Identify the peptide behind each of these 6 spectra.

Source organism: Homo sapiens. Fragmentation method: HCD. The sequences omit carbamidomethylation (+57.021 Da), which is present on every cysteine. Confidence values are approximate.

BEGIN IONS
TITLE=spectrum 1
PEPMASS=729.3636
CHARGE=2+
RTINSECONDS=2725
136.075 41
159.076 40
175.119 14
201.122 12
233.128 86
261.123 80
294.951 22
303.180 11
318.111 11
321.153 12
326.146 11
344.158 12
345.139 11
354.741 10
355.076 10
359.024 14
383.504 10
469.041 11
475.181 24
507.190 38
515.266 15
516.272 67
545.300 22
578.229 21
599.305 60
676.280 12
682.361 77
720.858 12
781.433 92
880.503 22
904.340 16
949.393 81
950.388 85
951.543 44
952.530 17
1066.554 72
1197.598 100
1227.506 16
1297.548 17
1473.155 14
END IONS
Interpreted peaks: 175.12 y1+ +R, 303.18 y2+ +Q, 545.30 y4+ +EI, 682.36 y5+ +H, 781.43 y6+ +V, 880.50 y7+ +V, 951.54 y8+ +A, 1066.55 y9+ +D, 1197.60 y10+ +M, 599.31 y10++, 261.12 b2+ +PY, 507.19 b4+ +MD, 578.23 b5+ +A, 233.13 a2+, 720.86 precursor-NH3++, 318.11 internal MDA, 136.08 imm. Y
Proposed peptides:
1. PYMDAVVHEIQR [secure]
PTMs: none; Bond coverage: 9 of 11; Protein match: Cytochrome P450 2E1 (CYP2E1, P05181); Neutral mass: 1456.713 Da; Order taken from the database: P1-Y2, E9-I10

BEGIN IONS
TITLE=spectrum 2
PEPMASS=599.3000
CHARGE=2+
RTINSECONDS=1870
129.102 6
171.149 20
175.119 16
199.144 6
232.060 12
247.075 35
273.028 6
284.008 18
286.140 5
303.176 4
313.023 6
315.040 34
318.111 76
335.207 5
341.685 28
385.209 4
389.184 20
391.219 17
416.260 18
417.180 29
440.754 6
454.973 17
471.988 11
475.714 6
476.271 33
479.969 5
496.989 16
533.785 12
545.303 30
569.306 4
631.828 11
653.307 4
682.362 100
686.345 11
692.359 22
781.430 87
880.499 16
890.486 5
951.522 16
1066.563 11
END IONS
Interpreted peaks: 175.12 y1+ +R, 303.18 y2+ +Q, 416.26 y3+ +I, 545.30 y4+ +E, 682.36 y5+ +H, 341.69 y5++, 781.43 y6+ +V, 391.22 y6++, 880.50 y7+ +V, 440.75 y7++, 476.27 y8++ +A, 1066.56 y9+ +D, 533.79 y9++, 247.08 b2+ +MD, 318.11 b3+ +A, 417.18 b4+ +V, 653.31 b6+ +VH, 389.18 a4+, 171.15 internal VV-CO, 199.14 internal VV, 286.14 internal DAV, 385.21 internal DAVV
Proposed peptides:
1. MDAVVHEIQR [probable]
PTMs: none; Bond coverage: 9 of 9; Protein match: Cytochrome P450 2E1 (CYP2E1, P05181); Neutral mass: 1196.585 Da; Order taken from the database: none

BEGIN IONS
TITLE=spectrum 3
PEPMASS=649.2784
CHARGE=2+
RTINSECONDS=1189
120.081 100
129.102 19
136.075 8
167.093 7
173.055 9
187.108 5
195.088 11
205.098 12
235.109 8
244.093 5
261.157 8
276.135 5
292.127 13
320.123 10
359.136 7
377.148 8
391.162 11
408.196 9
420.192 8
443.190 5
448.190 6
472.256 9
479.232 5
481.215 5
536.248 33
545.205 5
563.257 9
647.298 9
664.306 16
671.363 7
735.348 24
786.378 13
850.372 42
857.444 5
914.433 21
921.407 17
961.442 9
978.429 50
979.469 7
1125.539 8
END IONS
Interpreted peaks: 261.16 y2+ +NK, 408.20 y3+ +M(ox), 479.23 y4+ +A, 536.25 y5+ +G, 664.31 y6+ +Q, 735.35 y7+ +A, 850.37 y8+ +D, 921.41 y9+ +A, 978.43 y10+ +G, 563.26 y11++ +F, 173.06 b2+ +GD, 320.12 b3+ +F, 377.15 b4+ +G, 448.19 b5+ +A, 129.10 y1-H2O+, 391.16 y3-NH3+, 472.26 y5-CH4SO+, 786.38 y8-CH4SO+, 914.43 y10-CH4SO+, 481.22 y10-NH3++, 359.14 b4-H2O+, 545.21 b6-H2O+, 292.13 a3+, 420.19 a5+, 205.10 internal FG, 244.09 internal GAD, 276.14 internal FGA, 120.08 imm. F
Proposed peptides:
1. GDFGADAQGAM(ox)NK [secure]
PTMs: oxidation on M11; Bond coverage: 10 of 12; Protein match: Myoglobin (MB, P02144); Neutral mass: 1296.542 Da; Order taken from the database: G1-D2, N12-K13

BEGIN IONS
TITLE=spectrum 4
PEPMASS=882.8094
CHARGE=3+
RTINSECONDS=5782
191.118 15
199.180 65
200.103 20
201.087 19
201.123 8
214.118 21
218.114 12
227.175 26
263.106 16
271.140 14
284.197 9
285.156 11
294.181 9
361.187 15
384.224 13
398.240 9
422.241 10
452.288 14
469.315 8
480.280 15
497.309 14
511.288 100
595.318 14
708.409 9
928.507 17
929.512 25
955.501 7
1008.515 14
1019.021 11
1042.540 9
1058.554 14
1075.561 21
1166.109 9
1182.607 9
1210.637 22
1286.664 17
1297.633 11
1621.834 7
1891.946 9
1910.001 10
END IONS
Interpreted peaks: 218.11 y2+ +QA, 511.29 y5+ +PPV, 1019.02 y18++, 1075.56 y19++ +L, 1210.64 y22++ +GNV, 227.18 b2+ +LL, 284.20 b3+ +G, 398.24 b4+ +N, 497.31 b5+ +V, 200.10 y2-H2O+, 201.09 y2-NH3+, 480.28 b5-NH3+, 199.18 a2+, 469.32 a5+, 214.12 internal NV, 271.14 internal GNV, 285.16 internal LGN, 294.18 internal PPV, 384.22 internal LGNV, 422.24 internal PPVQ
Proposed peptides:
1. LLGNVLVCVLAHHFGKEFTPPVQA [probable]
PTMs: only the fixed ones; Bond coverage: 7 of 23; Protein match: Hemoglobin subunit beta (HBB, P68871); Neutral mass: 2645.406 Da; Order taken from the database: V7-T19, P20-V22, Q23-A24

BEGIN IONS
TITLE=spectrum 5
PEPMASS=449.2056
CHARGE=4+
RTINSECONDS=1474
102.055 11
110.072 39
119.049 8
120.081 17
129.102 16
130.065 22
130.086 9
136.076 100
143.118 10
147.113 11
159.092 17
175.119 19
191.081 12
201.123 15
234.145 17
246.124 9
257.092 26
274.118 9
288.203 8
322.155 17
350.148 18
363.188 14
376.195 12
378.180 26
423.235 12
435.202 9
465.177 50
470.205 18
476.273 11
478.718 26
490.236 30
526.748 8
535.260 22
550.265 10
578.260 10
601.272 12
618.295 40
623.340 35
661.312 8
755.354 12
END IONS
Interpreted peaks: 175.12 y1+ +R, 376.20 y3+ +SN, 490.24 y4+ +N, 618.30 y5+ +Q, 755.35 y6+ +H, 378.18 y6++, 435.20 y7++ +N, 478.72 y8++ +S, 535.26 y9++ +I, 350.15 b2+ +YW, 465.18 b3+ +D, 578.26 b4+ +I, 601.27 y5-NH3+, 470.21 y8-NH3++, 526.75 y9-NH3++, 322.16 a2+, 550.27 a4+, 201.12 internal IS, 110.07 imm. H, 136.08 imm. Y, 159.09 imm. W
Proposed peptides:
1. YWDIM(ox)ISNHQNSNR [secure]
PTMs: oxidation on M5; Bond coverage: 11 of 13; Protein match: Serum amyloid A-4 protein (SAA4, P35542); Neutral mass: 1792.793 Da; Order taken from the database: Y1-W2, S12-N13

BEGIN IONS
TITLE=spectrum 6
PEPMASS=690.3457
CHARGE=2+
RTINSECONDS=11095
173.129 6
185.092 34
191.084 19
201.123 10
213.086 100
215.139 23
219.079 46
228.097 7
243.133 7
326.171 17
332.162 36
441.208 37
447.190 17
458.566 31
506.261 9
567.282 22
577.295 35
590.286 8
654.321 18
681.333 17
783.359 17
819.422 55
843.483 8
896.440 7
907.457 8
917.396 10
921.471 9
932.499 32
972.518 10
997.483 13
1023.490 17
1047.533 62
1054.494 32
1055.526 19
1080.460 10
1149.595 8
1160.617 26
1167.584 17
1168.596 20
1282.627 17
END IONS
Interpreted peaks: 441.21 y4+, 654.32 y6+ +NV, 783.36 y7+ +E, 896.44 y8+ +L, 997.48 y9+ +T, 1167.58 y11+ +LG, 1282.63 y12+ +D, 213.09 b2+ +PD, 326.17 b3+ +L, 567.28 b11++, 1149.60 y11-H2O+, 921.47 b9-H2O+, 185.09 a2+, 681.33 precursor-H2O++, 1168.60 y11+ M+1
Proposed peptides:
1. PDLGTLENVHGLD [secure]
PTMs: none; Bond coverage: 9 of 12; Protein match: Phosphatidylinositol transfer protein beta isoform (PITPNB, P48739); Neutral mass: 1378.677 Da; Order taken from the database: N8-V9, H10-G11, L12-D13